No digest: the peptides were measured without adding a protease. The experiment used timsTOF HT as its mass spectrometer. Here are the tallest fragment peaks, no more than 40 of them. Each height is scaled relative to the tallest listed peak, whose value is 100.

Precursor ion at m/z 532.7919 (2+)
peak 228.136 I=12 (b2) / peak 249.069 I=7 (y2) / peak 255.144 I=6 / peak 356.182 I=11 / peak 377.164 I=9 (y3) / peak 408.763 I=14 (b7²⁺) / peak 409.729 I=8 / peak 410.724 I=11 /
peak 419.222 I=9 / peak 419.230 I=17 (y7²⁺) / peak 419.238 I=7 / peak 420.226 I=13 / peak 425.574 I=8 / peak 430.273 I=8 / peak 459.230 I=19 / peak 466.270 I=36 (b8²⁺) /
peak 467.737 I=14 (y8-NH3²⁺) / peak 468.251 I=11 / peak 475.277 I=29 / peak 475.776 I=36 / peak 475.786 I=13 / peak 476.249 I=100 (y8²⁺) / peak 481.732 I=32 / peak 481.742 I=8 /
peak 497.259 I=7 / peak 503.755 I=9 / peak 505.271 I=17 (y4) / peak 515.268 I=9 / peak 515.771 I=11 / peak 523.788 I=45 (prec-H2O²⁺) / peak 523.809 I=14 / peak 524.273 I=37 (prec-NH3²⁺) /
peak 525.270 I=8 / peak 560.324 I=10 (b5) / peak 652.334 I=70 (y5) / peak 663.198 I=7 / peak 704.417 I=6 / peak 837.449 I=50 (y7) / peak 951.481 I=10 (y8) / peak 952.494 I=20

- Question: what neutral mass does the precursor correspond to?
  1063.569 Da, found by subtracting 1.00728 from the m/z and multiplying the difference by 2.

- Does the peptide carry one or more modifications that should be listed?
  The answer is no.

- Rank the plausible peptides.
  INGKFKKDD [0.99]

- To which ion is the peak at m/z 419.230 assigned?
  The ion at m/z 419.230 is y7²⁺, corresponding to the last 7 residues (GKFKKDD), charge 2+.

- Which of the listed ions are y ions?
  y2, y3, y4, y5, y7 and y8.